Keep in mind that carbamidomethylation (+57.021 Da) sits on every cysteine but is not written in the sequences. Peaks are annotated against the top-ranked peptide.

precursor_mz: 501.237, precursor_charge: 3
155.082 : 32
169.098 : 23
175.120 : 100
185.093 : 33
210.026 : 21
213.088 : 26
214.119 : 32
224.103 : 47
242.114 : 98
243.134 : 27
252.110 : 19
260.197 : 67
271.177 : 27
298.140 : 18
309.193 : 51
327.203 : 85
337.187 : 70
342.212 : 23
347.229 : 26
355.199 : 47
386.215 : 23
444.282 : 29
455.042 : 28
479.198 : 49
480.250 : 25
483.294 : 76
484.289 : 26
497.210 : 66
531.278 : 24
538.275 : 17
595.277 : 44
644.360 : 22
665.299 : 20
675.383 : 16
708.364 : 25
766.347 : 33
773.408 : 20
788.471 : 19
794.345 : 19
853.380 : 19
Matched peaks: b2 252.110, y5²⁺ 298.140, b5-H2O 479.198, y4 480.250, b5 497.210, y5-CH4SO 531.278, y5 595.277, y6-CH4SO 644.360, b7 665.299, y6 708.364, a8 766.347, y7-CH4SO 773.408, b8 794.345
Sequences that fit:
  HNSGTPAEIDSM(ox)VK, 0.90
Elemental formula: C61H100N18O24S
Monoisotopic mass: 1500.6879 Da
Bond coverage: 6 of 13
Measured neutral mass: 1500.689 Da
Order not shown by the fragments: H1-N2, S3-T5, P6-A7, S11-K14

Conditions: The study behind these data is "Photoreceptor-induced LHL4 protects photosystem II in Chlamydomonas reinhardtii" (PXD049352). Origin (species): Chlamydomonas reinhardtii. Digestion of the proteins employed trypsin. The instrument used was Orbitrap Exploris 480.